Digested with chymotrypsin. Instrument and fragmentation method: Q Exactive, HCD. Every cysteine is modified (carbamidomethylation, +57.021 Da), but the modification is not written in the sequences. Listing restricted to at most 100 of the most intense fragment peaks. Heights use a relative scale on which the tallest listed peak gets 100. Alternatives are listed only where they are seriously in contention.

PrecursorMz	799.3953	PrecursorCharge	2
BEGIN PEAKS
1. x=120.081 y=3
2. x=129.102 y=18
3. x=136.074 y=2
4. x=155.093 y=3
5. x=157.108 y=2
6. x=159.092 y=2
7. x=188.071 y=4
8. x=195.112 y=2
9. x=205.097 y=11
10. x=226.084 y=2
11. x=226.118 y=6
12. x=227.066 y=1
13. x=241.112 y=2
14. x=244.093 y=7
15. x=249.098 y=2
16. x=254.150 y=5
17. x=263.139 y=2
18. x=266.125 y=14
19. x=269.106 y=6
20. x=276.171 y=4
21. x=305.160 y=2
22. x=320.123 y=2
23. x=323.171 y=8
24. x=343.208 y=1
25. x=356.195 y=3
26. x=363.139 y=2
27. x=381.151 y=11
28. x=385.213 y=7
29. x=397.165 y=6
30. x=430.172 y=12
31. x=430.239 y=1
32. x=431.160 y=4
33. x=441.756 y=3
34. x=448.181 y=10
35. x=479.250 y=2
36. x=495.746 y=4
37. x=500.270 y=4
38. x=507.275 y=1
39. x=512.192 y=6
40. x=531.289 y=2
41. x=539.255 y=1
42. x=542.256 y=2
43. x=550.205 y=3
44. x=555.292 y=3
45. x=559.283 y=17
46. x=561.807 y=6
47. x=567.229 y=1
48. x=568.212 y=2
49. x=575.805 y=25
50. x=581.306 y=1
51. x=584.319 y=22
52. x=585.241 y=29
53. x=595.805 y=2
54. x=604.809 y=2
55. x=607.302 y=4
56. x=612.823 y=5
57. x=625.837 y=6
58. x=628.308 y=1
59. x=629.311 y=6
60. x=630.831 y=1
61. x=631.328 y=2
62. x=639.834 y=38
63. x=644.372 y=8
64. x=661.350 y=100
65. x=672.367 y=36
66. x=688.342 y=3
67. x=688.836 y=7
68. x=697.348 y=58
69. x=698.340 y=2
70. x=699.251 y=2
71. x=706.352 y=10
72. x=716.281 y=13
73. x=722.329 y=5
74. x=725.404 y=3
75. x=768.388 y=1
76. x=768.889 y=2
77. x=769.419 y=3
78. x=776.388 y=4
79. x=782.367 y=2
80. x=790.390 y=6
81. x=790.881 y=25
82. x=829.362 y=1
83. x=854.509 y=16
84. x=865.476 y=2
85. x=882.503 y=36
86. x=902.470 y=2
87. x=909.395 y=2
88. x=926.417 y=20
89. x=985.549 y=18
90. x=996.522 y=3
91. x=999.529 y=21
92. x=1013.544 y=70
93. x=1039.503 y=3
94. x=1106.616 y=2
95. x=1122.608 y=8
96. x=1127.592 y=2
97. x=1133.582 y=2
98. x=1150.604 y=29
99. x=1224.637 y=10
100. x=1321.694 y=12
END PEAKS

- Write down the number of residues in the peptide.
  13 residues long.

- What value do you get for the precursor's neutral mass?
  Mass (neutral) 1596.776 Da, computed as (m/z − 1.00728) × 2.

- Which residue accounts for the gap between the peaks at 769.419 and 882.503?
  The difference is 113.084, which corresponds to leucine or isoleucine (L/I), residue mass 113.084.

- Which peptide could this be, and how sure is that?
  {"RSVSELPIMHQDW": "99%"}

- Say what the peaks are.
  159.092 is W immonium | 205.097 is y1+ | 241.112 is internal-MH-CO | 244.093 is internal-QD | 266.125 is internal-HQ | 269.106 is internal-MH | 320.123 is y2+ | 343.208 is b3+ | 381.151 is internal-HQD | 385.213 is b7++ | 397.165 is internal-MHQ | 430.172 is y3-H2O+ | 430.239 is b4+ | 431.160 is y3-NH3+ | 441.756 is b8++ | 448.181 is y3+ | 507.275 is b9++ | 512.192 is internal-MHQD | 531.289 is a5+ | 542.256 is b5-NH3+ | 559.283 is b5+ | 567.229 is y4-H2O+ | 568.212 is y4-NH3+ | 575.805 is b10++ | 585.241 is y4+ | 607.302 is internal-PIMHQ | 630.831 is b11-H2O++ | 631.328 is b11-H2O++ M+1 | 639.834 is b11++ | 644.372 is a6+ | 672.367 is b6+ | 688.342 is b12-H2O++ | 688.836 is b12-NH3++ | 697.348 is b12++ | 699.251 is y5-NH3+ | 716.281 is y5+ | 722.329 is internal-PIMHQD | 769.419 is b7+ | 790.390 is precursor-H2O++ | 790.881 is precursor-NH3++ | 829.362 is y6+ | 854.509 is a8+ | 865.476 is b8-NH3+ | 882.503 is b8+ | 909.395 is y7-NH3+ | 926.417 is y7+ | 985.549 is a9+ | 996.522 is b9-NH3+ | 1013.544 is b9+ | 1039.503 is y8+ | 1122.608 is a10+ | 1133.582 is b10-NH3+ | 1150.604 is b10+

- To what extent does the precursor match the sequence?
  Calc. m/z 799.3932, error +2.6 ppm.

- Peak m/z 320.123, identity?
  The ion y2+ accounts for m/z 320.123: the last 2 residues (DW), charge 1+.

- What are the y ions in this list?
  y1, y2, y3, y4, y5, y6, y7 and y8.